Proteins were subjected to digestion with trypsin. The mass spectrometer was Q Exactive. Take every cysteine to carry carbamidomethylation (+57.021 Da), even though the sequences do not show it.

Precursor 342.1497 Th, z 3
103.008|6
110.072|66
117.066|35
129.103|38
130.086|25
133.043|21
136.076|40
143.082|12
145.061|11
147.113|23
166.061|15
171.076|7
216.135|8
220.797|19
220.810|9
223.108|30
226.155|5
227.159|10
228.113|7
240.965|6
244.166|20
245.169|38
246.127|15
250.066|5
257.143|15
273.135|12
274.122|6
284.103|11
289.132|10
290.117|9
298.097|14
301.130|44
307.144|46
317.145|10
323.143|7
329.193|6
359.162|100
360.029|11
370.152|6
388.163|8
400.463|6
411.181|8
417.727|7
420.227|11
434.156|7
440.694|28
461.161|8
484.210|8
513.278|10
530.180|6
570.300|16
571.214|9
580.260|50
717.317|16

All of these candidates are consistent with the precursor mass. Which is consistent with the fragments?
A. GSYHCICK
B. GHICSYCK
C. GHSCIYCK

Best fit: A
Matched b and y ion counts: 9 for A, 3 for B and 3 for C.

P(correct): 0.99
Annotation: 110.072 immonium H, 117.066 a2, 129.103 y1-H2O, 130.086 y1-NH3, 133.043 immonium C(cam), 136.076 immonium Y, 145.061 b2, 147.113 y1, 246.127 internal-CI-CO, 273.135 internal-YH-CO, 274.122 internal-CI, 289.132 y2-H2O, 290.117 b3-H2O, 298.097 internal-HC, 301.130 internal-YH, 307.144 y2, 323.143 y7+++, 359.162 y5++, 370.152 internal-SYH-H2O, 388.163 internal-SYH, 411.181 internal-HCI, 420.227 y3, 434.156 internal-CIC, 440.694 y6++, 461.161 internal-YHC, 484.210 y7++, 571.214 internal-HCIC, 580.260 y4, 717.317 y5